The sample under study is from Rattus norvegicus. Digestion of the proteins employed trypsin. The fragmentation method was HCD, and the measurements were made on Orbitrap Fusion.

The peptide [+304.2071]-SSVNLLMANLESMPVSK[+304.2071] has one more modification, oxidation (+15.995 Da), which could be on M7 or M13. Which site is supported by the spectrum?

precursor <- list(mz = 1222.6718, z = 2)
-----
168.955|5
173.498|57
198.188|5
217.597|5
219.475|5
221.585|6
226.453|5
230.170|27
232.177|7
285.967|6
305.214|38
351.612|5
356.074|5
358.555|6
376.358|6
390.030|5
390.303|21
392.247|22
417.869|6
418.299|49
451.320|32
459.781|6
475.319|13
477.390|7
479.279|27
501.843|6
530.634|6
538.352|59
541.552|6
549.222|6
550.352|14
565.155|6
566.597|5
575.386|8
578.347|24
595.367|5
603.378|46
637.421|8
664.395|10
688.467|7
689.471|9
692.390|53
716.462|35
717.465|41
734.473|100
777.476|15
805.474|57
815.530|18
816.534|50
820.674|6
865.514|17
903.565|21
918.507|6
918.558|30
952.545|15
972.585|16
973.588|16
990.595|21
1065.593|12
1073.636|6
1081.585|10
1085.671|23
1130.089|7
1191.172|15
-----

For y5 at 865.514, y6 at 952.545 and b7 at 1065.593, M7 gives a match and placement on M13 gives none. [+304.2071]-SSVNLLM[+15.9949]ANLESMPVSK[+304.2071], modified at M7.

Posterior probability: 0.99
Peak assignments: 451.320 -> y1; 538.352 -> y2; 637.421 -> y3; 734.473 -> y4; 865.514 -> y5; 952.545 -> y6; 1081.585 -> y7; 392.247 -> b1; 479.279 -> b2; 578.347 -> b3; 692.390 -> b4; 805.474 -> b5; 918.558 -> b6; 1065.593 -> b7; 716.462 -> y4-H2O; 550.352 -> a3; 664.395 -> a4; 777.476 -> a5; 305.214 -> intact tag